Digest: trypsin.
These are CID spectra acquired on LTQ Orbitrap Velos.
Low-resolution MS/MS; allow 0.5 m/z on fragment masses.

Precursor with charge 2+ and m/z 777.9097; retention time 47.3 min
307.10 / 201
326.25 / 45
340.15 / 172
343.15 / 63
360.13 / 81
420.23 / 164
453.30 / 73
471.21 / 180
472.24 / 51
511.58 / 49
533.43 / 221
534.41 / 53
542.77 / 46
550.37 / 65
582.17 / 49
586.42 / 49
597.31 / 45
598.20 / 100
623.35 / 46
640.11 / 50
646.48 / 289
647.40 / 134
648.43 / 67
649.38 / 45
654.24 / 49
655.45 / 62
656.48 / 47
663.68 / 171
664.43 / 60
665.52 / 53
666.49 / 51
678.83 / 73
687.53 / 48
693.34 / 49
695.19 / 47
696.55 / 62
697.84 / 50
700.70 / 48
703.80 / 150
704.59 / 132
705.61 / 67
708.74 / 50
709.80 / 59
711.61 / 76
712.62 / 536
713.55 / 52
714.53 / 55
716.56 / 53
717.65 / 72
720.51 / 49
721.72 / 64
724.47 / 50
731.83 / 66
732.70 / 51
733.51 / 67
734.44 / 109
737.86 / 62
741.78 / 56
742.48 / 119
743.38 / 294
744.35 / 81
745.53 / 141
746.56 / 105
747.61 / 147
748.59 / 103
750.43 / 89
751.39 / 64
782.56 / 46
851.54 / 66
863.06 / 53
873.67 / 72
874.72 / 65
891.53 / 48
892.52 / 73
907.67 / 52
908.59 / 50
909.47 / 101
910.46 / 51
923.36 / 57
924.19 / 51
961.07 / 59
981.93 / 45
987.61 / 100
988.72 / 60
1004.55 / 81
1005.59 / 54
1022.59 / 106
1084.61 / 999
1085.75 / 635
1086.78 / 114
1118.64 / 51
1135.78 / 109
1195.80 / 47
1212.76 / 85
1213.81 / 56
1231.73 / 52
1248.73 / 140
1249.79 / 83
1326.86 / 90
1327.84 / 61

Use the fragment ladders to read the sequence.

From precursor m/z 777.9097 and charge 2+, the neutral mass comes to 1553.805 Da.

y series, C-terminal end first, starting from the mass of water plus a proton (19.018):
y2 307.10: +288.08 = tentatively C(+57.02) + K/Q, order unknown
y3 420.23: +113.13 = L/I
y4 533.43: +113.20 = L/I
y5 646.48: +113.05 = L/I
y6 745.53: +99.05 = V
y7 873.67: +128.14 = K/Q
y8 987.61: +113.94 = N
y9 1084.61: +97.00 = P
y10 1212.76: +128.15 = K/Q
y11 1326.86: +114.10 = N
How far from the last y ion to MH+? 227.95 = tentatively D + L/I, or E + V, or M + P, or N + N, order unknown

b series, read from the N-terminus, starting from a proton (1.007):
b? 343.15: +342.14 = tentatively R + W, order unknown
b? 471.21: +128.06 = K/Q
b? 909.47: +438.26 = unidentified residues
b? 1022.59: +113.12 = L/I
b? 1135.78: +113.19 = L/I
b? 1248.73: +112.95 = L/I
Step from the final b ion to the whole peptide (MH+ - H2O): 288.07 = tentatively C(+57.02) + K/Q, order unknown

That gives {227.95}N(K/Q)PN(K/Q)VLLL{288.08}; these steps do not settle the rest. Leu and Ile weigh the same, so both are written L.

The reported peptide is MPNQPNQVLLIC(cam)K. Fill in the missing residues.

227.95 Da is MP, whose residues add up to 228.093.
288.08 Da is C(cam)K, whose residues add up to 288.126.
Its calculated mass is 1553.806 Da, and the precursor gives 1553.805.

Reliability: 99%
Labelled peaks:
1084.61  y(9)
1085.75  y(9) 13C
712.62  y(12)++
646.48  y(5)
533.43  y(4)
307.10  y(2)
471.21  b(4)
420.23  y(3)
745.53  y(6)
1248.73  b(11)
647.40  y(5) 13C
1135.78  b(10)
1022.59  b(9)
909.47  b(8)
987.61  y(8)
1326.86  y(11)
1212.76  y(10)
1249.79  b(11) 13C
1004.55  b(9)-H2O
453.30  b(4)-H2O
892.52  b(8)-NH3
873.67  y(7)
550.37  b(5)-H2O
343.15  b(3)
1327.84  y(11) 13C
988.72  y(8) 13C
1213.81  y(10) 13C
534.41  y(4) 13C
1231.73  b(11)-NH3
1118.64  b(10)-NH3
472.24  b(4) 13C
910.46  b(8) 13C
891.53  b(8)-H2O
326.25  b(3)-NH3